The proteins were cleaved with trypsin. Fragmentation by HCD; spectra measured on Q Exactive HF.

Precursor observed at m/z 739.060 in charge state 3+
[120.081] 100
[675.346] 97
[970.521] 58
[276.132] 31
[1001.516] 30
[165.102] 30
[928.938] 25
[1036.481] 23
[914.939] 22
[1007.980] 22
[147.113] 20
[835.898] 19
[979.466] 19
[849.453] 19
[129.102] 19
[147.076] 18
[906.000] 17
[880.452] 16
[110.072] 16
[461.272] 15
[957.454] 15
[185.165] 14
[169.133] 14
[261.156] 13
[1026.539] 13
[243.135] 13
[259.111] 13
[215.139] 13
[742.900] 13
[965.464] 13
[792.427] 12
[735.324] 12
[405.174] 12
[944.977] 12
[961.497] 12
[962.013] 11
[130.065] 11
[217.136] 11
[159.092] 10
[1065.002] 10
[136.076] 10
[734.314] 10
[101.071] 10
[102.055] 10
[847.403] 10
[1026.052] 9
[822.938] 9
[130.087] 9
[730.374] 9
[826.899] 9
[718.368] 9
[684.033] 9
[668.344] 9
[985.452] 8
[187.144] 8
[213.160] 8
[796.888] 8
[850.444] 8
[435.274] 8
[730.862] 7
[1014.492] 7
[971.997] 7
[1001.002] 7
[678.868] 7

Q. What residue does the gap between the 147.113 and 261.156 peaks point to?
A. The observed gap, 114.043, agrees with the residue mass of asparagine (N), 114.043.

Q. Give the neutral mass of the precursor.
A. 2214.158 Da; that is (m/z − 1.00728) times 3.

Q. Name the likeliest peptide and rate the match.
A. FQELNVQAPRSFTHVSINK 0.99

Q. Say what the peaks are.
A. 147.113 = y1 | 261.156 = y2 | 461.272 = y4 | 678.868 = y12++ | 742.900 = y13++ | 792.427 = y14++ | 849.453 = y15++ | 906.000 = y16++ | 970.521 = y17++ | 276.132 = b2 | 405.174 = b3 | 129.102 = y1-H2O | 130.087 = y1-NH3 | 961.497 = y17-H2O++ | 962.013 = y17-NH3++ | 1026.052 = y18-NH3++ | 259.111 = b2-NH3 | 1026.539 = b18-NH3++ | 101.071 = imm(Q) | 102.055 = imm(E) | 110.072 = imm(H) | 120.081 = imm(F)

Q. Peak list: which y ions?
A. y1, y2, y4, y12, y13, y14, y15, y16 and y17.

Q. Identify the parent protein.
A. Leucine-rich glioma-inactivated protein 1 (Lgi1, Q9JIA1), residues 514 to 532.